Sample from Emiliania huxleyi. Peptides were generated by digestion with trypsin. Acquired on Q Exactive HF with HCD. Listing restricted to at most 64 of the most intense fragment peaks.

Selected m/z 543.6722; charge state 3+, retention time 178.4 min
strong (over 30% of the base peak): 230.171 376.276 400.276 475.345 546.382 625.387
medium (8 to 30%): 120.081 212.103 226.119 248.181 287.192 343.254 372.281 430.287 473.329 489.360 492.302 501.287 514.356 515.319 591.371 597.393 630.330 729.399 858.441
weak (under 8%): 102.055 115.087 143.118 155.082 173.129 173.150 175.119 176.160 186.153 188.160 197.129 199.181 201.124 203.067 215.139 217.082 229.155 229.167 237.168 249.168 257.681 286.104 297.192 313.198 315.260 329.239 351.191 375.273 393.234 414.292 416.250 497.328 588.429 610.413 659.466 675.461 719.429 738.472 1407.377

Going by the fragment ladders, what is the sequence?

The 3+ precursor at m/z 543.6722 corresponds to a neutral mass of 1627.995 Da.

y ions in order from the C-terminus, measured from water plus a proton (19.018):
y1 376.276: +357.258 = K(+229.16)
y2 475.345: +99.069 = V
y3 588.429: +113.084 = L/I
y4 675.461: +87.032 = S
Subtracting the last y ion from MH+: 953.54 = a stretch that the mass alone does not identify

b ions read from the N-terminal end; the starting point is a proton (1.007):
b1 287.192: +286.185 = G with the terminal +229.16
b2 400.276: +113.084 = L/I
b3 497.328: +97.052 = P
b4 625.387: +128.059 = Q
b5 738.472: +113.085 = L/I

Across the two ladders, b 738.472 to the complement of y 675.461: 216.08 = a gap that may be D + T, or E + S (this step gives no order)

Result: (tmt)-GLPQL{216.08}SLVK(tmt), incomplete where a mass is shown. Read L as L or I.

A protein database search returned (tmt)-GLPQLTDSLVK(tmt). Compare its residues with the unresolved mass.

216.08 Da is TD, whose residues add up to 216.075.
Calculated mass 1627.991 Da; observed 1627.995 Da.

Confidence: confident
Peak assignments: y1+ +K(tmt) = 376.276; y2+ +V = 475.345; y3+ +L = 588.429; y4+ +S = 675.461; b1+ +(tmt)-G = 287.192; b2+ +L = 400.276; b3+ +P = 497.328; b4+ +Q = 625.387; b5+ +L = 738.472; a2+ = 372.281; a4+ = 597.393; whole tag = 230.171